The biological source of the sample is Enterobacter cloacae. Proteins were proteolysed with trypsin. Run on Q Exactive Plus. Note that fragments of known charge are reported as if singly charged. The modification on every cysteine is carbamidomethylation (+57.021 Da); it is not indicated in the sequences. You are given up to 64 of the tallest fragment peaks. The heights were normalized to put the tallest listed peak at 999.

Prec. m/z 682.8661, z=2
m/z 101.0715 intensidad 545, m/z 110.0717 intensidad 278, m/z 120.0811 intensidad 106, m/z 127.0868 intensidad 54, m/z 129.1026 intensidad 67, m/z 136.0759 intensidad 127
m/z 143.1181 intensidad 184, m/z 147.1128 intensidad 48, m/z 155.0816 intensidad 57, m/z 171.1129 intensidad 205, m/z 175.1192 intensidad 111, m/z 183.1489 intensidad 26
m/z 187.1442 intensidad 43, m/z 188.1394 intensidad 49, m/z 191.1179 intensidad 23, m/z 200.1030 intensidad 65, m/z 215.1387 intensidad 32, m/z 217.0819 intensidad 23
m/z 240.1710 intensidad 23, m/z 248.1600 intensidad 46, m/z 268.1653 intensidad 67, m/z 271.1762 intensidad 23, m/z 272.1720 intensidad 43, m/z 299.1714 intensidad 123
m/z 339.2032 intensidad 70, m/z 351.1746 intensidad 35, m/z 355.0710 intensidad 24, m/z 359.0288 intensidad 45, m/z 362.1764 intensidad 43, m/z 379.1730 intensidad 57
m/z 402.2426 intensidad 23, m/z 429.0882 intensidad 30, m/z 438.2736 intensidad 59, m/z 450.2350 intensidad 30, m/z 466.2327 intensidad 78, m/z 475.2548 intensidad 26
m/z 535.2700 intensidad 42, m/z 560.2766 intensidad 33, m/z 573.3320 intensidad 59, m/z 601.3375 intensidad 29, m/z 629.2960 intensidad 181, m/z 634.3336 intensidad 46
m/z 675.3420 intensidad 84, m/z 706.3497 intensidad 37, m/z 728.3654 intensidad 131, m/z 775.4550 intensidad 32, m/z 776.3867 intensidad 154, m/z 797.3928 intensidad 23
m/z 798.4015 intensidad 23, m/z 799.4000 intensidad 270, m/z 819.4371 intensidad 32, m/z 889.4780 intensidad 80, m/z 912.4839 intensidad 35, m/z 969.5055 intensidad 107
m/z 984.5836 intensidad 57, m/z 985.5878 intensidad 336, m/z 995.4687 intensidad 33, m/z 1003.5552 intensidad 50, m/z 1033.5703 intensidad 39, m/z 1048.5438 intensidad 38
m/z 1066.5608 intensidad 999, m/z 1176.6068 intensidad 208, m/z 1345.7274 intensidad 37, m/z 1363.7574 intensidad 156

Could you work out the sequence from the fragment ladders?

Precursor (2+) at m/z 682.8661: neutral mass 1363.718 Da.

Series: y; read from: C-terminus; start: water plus a proton (19.018):
y1 147.1128: +128.0950 = K
y2 248.1600: +101.0472 = T
y4 466.2327: +218.0727 = a gap that fits A + M(+15.99), or M + S (order open)
y5 629.2960: +163.0633 = Y
y6 728.3654: +99.0694 = V
y7 799.4000: +71.0346 = A
y8 912.4839: +113.0839 = L/I
y9 969.5055: +57.0216 = G
y10 1066.5608: +97.0553 = P
Last y ion to MH+: 298.16 = a stretch that the mass alone does not identify

b-ion series, N-terminus onward, starting at 1.007 (a proton):
b2 171.1129: +170.1056 = a gap that fits A + V, or G + L/I (order open)
b3 299.1714: +128.0585 = Q

Combined: [170.1056 Da]QPGLAVY[218.0727 Da]TK. These steps give only the mass of each gap. Leu and Ile weigh the same, so both are written L.

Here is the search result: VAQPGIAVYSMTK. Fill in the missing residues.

170.1056 = VA (calculated 170.106)
218.0727 = SM (calculated 218.073)
Peptide mass: 1363.717 Da (calculated).

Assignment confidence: very high
Ions assigned:
- 101.0715: immonium Q
- 127.0868: int PG-CO
- 129.1026: y_1-H2O
- 136.0759: immonium Y
- 143.1181: a_2
- 147.1128: y_1
- 155.0816: int PG
- 171.1129: b_2
- 200.1030: int AQ
- 248.1600: y_2
- 268.1653: int PGI
- 271.1762: a_3
- 299.1714: b_3
- 339.2032: int PGIA
- 362.1764: y_3-NH3
- 438.2736: int PGIAV
- 466.2327: y_4
- 601.3375: int PGIAVY
- 629.2960: y_5
- 728.3654: y_6
- 799.4000: y_7
- 912.4839: y_8
- 969.5055: y_9
- 1048.5438: y_10-H2O
- 1066.5608: y_10
- 1176.6068: y_11-H2O